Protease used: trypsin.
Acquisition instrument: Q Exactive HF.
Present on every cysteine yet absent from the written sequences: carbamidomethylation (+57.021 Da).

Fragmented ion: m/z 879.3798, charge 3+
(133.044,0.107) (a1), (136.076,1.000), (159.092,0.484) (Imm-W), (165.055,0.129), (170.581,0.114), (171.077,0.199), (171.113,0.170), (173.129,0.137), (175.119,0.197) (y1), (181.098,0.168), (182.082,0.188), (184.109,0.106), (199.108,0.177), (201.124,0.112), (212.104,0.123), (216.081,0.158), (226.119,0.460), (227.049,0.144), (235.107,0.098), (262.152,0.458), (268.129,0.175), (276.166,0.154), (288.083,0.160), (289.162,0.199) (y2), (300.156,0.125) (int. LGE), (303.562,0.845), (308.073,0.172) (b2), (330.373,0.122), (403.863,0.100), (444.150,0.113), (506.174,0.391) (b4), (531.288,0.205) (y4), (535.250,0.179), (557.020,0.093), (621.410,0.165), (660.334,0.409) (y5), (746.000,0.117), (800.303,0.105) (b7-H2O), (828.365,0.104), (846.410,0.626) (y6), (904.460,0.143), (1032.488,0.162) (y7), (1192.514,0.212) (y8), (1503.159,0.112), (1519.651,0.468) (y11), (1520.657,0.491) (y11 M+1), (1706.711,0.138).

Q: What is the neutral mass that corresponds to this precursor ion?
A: 2635.118 Da, calculated as (m/z − 1.00728) × 3.

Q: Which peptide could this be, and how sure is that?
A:
1) CM(ox)PTPQSLGEPTECWWEEINR - fairly confident

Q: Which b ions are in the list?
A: b2 and b4.

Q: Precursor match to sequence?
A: The calculated value is m/z 879.3787, and the resulting error is +1.3 ppm.

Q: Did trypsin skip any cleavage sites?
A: No.

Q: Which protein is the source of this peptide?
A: Dermatopontin (DPT, A0A9L0S6U9), residues 86 to 106.